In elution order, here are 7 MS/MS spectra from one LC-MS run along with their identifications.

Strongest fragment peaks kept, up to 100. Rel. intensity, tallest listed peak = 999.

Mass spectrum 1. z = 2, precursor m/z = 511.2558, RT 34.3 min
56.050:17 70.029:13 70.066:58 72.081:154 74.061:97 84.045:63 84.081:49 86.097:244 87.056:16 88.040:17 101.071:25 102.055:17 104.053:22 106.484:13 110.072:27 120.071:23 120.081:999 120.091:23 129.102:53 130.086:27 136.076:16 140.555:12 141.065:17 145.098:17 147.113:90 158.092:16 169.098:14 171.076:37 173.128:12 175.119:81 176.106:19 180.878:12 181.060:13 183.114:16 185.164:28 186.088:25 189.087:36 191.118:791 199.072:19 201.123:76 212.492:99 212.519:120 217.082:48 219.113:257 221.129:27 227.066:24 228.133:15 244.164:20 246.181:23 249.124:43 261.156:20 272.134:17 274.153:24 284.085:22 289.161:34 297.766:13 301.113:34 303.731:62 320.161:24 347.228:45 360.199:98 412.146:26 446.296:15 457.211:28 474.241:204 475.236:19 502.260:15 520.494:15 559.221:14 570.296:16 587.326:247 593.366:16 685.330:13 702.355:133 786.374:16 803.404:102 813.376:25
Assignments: 175.119: y1 +R, 289.161: y2 +N, 360.199: y3 +A, 474.241: y4 +N, 587.326: y5 +L, 702.355: y6 +D, 803.404: y7 +T, 219.113: b2 +AF, 320.161: b3 +T, 158.092: y1-NH3, 272.134: y2-NH3, 457.211: y4-NH3, 570.296: y5-NH3, 685.330: y6-NH3, 786.374: y7-NH3, 191.118: a2, 186.088: int(NA), 189.087: int(TD-CO), 199.072: int(TD-H2O), 217.082: int(TD), 221.129: int(FT-CO), 228.133: int(LN), 249.124: int(FT), 74.061: imm T, 86.097: imm L/I, 87.056: imm N, 88.040: imm D, 120.081: imm F
First choice: AFTDLNANR 0.99
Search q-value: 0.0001
Precursor neutral mass: 1020.497 Da

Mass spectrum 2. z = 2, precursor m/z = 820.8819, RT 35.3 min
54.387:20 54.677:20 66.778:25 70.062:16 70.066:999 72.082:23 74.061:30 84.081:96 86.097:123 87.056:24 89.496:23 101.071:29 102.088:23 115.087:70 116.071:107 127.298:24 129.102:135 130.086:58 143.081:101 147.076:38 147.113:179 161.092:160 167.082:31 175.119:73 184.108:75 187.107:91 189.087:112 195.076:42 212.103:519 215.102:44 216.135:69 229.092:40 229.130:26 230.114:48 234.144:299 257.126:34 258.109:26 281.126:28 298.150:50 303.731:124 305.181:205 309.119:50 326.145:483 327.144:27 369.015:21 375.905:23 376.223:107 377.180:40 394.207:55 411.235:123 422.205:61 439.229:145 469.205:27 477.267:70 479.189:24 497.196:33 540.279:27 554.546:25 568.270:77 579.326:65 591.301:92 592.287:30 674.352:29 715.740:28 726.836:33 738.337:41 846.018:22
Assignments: 147.113: y1 +K, 234.144: y2 +S, 305.181: y3 +A, 376.223: y4 +A, 477.267: y5 +T, 591.301: y6 +N, 738.337: y7 +M(ox), 726.836: y13(2+), 189.087: b2 +ST, 129.102: y1-H2O, 130.086: y1-NH3, 216.135: y2-H2O, 497.196: b5-NH3, 161.092: a2, 115.087: int(AA-CO), 143.081: int(AA), 184.108: int(PN-CO), 212.103: int(PN), 229.092: int(NN), 230.114: int(AAS), 326.145: int(PNN), 439.229: int(PNNL), 568.270: int(PNNLE), 70.066: imm P, 74.061: imm T, 84.081: imm K-NH3, 86.097: imm L/I, 87.056: imm N
First choice: STPNNLEFM(ox)NTAASK 0.99
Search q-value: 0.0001
Protein match: Hydrolase, HAD superfamily, Cof subfamily (FTRO_0080310, A0A3F3HCQ7)
Species: Fructobacillus tropaeoli
Precursor neutral mass: 1639.749 Da

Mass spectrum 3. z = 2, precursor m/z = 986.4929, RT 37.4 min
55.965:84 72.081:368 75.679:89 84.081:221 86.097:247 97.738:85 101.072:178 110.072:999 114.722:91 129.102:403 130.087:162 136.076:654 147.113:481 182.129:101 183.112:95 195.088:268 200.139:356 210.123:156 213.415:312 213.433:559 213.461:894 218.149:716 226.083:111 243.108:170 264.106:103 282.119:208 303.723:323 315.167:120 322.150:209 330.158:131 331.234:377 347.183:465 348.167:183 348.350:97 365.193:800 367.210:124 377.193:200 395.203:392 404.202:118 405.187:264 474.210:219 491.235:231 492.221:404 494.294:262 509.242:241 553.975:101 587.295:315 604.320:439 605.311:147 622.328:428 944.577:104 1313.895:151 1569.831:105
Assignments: 147.113: y1 +K, 218.149: y2 +A, 331.234: y3 +L, 494.294: y4 +Y, 365.193: b3 +QVH, 509.242: b5 +GS, 622.328: b6 +L, 129.102: y1-H2O, 130.087: y1-NH3, 210.123: b2-H2O, 347.183: b3-H2O, 348.167: b3-NH3, 404.202: b4-H2O, 405.187: b4-NH3, 491.235: b5-H2O, 492.221: b5-NH3, 604.320: b6-H2O, 605.311: b6-NH3, 101.072: a1, 200.139: a2, 195.088: int(HG), 243.108: int(NAG), 264.106: int(HGS-H2O), 282.119: int(HGS), 395.203: int(HGSL), 72.081: imm V, 84.081: imm K-NH3, 86.097: imm L/I, 110.072: imm H, 136.076: imm Y
First choice: QVHGSLPETGENAGTYLAK 0.90
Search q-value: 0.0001
Protein match: Acetylornithine deacetylase/Succinyl-diaminopimelate desuccinylase or related deacylase (ArgE) (FTRO_0013150, A0A3F3H6M6)
Species: Fructobacillus tropaeoli
Precursor neutral mass: 1970.971 Da

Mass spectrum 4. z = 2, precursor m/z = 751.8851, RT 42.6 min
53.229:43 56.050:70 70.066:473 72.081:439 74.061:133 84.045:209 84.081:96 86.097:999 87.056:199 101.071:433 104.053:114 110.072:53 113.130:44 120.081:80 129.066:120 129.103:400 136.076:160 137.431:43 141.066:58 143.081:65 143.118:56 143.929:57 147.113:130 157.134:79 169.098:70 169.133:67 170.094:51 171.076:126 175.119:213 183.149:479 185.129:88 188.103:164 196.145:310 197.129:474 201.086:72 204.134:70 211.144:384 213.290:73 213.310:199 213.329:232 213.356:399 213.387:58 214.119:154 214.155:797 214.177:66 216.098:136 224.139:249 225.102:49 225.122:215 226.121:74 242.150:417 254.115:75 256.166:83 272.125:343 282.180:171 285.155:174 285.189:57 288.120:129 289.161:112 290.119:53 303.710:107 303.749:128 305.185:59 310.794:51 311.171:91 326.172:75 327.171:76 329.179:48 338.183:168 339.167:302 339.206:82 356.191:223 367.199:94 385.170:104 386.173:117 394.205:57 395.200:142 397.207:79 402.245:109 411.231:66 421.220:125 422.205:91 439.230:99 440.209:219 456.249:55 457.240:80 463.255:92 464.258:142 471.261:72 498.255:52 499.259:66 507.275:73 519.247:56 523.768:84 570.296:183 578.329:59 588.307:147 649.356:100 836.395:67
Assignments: 175.119: y1 +R, 289.161: y2 +N, 402.245: y3 +L, 588.307: y5 +GE, 836.395: y7 +TM(ox), 523.768: y9(2+) +PL, 242.150: b2 +QL, 356.191: b3 +N, 457.240: b4 +T, 570.296: y5-H2O, 224.139: b2-H2O, 225.122: b2-NH3, 338.183: b3-H2O, 339.167: b3-NH3, 439.230: b4-H2O, 440.209: b4-NH3, 101.071: a1, 214.155: a2, 311.171: int(LNT-H2O), 329.179: int(LNT), 70.066: imm P, 74.061: imm T, 84.045: imm E-H2O, 86.097: imm L/I, 87.056: imm N, 104.053: imm M
First choice: QLNTPLTM(ox)GELNR 0.99
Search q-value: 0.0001
Precursor neutral mass: 1501.756 Da

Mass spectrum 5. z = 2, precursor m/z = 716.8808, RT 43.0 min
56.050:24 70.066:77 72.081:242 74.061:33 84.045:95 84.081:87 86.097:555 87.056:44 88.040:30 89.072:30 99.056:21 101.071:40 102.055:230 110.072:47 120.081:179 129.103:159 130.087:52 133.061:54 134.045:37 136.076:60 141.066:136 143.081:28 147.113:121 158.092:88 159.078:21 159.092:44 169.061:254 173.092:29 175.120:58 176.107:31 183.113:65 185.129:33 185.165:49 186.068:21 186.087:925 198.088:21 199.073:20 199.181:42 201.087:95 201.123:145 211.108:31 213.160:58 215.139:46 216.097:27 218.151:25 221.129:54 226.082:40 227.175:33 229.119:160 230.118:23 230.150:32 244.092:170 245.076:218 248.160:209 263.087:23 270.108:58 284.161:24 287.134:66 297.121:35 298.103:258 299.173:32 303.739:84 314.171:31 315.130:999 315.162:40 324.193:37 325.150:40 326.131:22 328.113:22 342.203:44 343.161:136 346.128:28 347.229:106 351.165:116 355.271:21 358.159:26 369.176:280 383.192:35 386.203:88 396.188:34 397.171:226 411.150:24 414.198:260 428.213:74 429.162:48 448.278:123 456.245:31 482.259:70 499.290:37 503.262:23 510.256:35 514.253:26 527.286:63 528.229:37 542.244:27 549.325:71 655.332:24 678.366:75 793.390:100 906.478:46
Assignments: 147.113: y1 +K, 248.160: y2 +T, 347.229: y3 +V, 448.278: y4 +T, 549.325: y5 +T, 678.366: y6 +E, 793.390: y7 +D, 906.478: y8 +L, 186.087: b2 +AN, 315.130: b3 +E, 414.198: b4 +V, 527.286: b5 +L, 129.103: y1-H2O, 130.087: y1-NH3, 230.150: y2-H2O, 169.061: b2-NH3, 297.121: b3-H2O, 298.103: b3-NH3, 396.188: b4-H2O, 397.171: b4-NH3, 510.256: b5-NH3, 158.092: a2, 287.134: a3, 386.203: a4, 499.290: a5, 183.113: int(TV-H2O), 185.165: int(VL-CO), 199.181: int(LL-CO), 201.123: int(TV), 211.108: int(EV-H2O), 213.160: int(VL), 216.097: int(NE-CO), 226.082: int(NE-H2O), 227.175: int(LL), 229.119: int(EV), 244.092: int(NE), 245.076: int(DE), 324.193: int(EVL-H2O), 325.150: int(NEV-H2O), 342.203: int(EVL), 343.161: int(NEV), 358.159: int(LDE), 456.245: int(NEVL), 72.081: imm V, 74.061: imm T, 84.045: imm E-H2O, 84.081: imm K-NH3, 86.097: imm L/I, 87.056: imm N, 88.040: imm D, 102.055: imm E
First choice: ANEVLLDETTVTK 0.99
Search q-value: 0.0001
Protein match: Peptide ABC transporter ATPase (FTRO_0050440, A0A3F3GZX4)
Species: Fructobacillus tropaeoli
Precursor neutral mass: 1431.747 Da

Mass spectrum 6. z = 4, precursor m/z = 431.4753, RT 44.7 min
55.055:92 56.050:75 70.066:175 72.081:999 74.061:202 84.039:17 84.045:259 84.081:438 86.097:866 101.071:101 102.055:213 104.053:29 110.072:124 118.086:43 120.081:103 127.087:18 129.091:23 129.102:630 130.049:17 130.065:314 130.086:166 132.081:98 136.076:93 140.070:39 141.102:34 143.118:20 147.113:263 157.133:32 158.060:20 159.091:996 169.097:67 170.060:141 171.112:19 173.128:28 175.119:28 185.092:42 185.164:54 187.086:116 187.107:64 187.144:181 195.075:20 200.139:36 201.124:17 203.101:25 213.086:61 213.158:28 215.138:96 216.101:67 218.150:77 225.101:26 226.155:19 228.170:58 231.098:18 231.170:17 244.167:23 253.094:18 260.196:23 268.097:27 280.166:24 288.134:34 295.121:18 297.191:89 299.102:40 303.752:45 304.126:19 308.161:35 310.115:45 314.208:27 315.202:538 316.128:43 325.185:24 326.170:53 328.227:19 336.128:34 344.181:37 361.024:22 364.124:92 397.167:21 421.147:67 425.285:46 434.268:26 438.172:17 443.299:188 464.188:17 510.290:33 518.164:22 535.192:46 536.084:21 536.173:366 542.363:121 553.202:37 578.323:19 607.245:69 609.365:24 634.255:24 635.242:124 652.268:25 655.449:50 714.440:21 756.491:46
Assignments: 147.113: y1 +K, 74.061: y1(2+), 218.150: y2 +A, 315.202: y3 +P, 443.299: y4 +K, 542.363: y5 +V, 655.449: y6 +L, 328.227: y6(2+), 756.491: y7 +T, 438.172: b4, 553.202: b5 +D, 652.268: b6 +V, 129.102: y1-H2O, 130.086: y1-NH3, 200.139: y2-H2O, 201.124: y2-NH3, 297.191: y3-H2O, 425.285: y4-H2O, 434.268: y8-H2O(2+), 364.124: b3-NH3, 421.147: b4-NH3, 535.192: b5-H2O, 536.173: b5-NH3, 268.097: b5-H2O(2+), 634.255: b6-H2O, 635.242: b6-NH3, 101.071: a1, 216.101: a2, 141.102: int(PA-CO), 169.097: int(PA), 185.164: int(LV-CO), 187.144: int(TL-CO), 203.101: int(ET-CO), 213.086: int(ET-H2O), 213.158: int(LV), 215.138: int(TL), 226.155: int(KP), 228.170: int(VK), 231.098: int(ET), 253.094: int(DH), 288.134: int(WE-CO), 310.115: int(DHG), 314.208: int(TLV), 316.128: int(WE), 326.170: int(ETL-H2O), 344.181: int(ETL), 70.066: imm P, 72.081: imm V, 84.045: imm E-H2O, 84.081: imm K-NH3, 86.097: imm L/I, 102.055: imm E, 110.072: imm H, 159.091: imm W
First choice: QDHGDVWETLVKPAK 0.99
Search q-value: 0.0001
Protein match: S-adenosylmethionine:tRNA ribosyltransferase-isomerase (queA, A0A3F3HDJ6)
Species: Fructobacillus tropaeoli
Precursor neutral mass: 1721.872 Da

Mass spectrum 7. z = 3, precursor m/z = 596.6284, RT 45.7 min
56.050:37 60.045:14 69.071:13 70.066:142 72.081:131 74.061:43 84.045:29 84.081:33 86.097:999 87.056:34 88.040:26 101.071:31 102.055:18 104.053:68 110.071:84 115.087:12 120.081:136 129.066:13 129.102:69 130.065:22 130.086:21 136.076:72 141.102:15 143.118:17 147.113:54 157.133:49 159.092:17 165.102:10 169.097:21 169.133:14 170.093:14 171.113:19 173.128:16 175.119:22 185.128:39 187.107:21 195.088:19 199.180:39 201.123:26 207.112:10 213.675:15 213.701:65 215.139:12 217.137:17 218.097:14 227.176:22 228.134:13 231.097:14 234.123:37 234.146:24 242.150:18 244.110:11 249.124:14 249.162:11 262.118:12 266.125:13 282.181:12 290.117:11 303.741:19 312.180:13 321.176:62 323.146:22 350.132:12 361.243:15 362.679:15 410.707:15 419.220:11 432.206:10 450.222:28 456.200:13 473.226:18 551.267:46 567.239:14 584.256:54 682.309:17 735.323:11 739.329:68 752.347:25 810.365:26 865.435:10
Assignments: 147.113: y1 +K, 74.061: y1(2+), 234.146: y2 +S, 321.176: y3 +S, 450.222: y4 +E, 551.267: y5 +T, 682.309: y6 +M, 739.329: y7 +G, 810.365: y8 +A, 262.118: b2 +NF, 456.200: b4 +GH, 584.256: b5 +Q, 752.347: b7 +PA, 865.435: b8 +L, 129.102: y1-H2O, 130.086: y1-NH3, 432.206: y4-H2O, 244.110: b2-H2O, 735.323: b7-NH3, 87.056: a1, 234.123: a2, 129.066: int(AG), 141.102: int(PA-CO), 157.133: int(AL-CO), 169.097: int(PA), 185.128: int(AL), 195.088: int(GH), 199.180: int(LL-CO), 227.176: int(LL), 231.097: int(TE), 242.150: int(LAG), 266.125: int(HQ), 282.181: int(PAL), 290.117: int(GMT), 323.146: int(GHQ), 60.045: imm S, 70.066: imm P, 84.045: imm E-H2O, 84.081: imm K-NH3, 86.097: imm L/I, 101.071: imm Q, 102.055: imm E, 104.053: imm M, 110.071: imm H, 120.081: imm F
First choice: NFGHQPALLAGMTESSK 0.99
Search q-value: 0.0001
Precursor neutral mass: 1786.863 Da

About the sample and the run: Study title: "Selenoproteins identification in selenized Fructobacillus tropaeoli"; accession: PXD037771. Sample source (organism): Fructobacillus tropaeoli. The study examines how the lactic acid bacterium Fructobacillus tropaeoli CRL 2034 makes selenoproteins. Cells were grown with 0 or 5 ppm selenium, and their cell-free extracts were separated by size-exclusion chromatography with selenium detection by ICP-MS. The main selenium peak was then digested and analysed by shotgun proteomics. Conditions of this sample: strain: CRL 2034; material: cell-free extract; medium: MRSf; time: 24 h growth; extract: size-exclusion chromatography selenium peak fraction, trypsin digest. The enzyme used for digestion was trypsin. Instrument and fragmentation method: Q Exactive HF, HCD.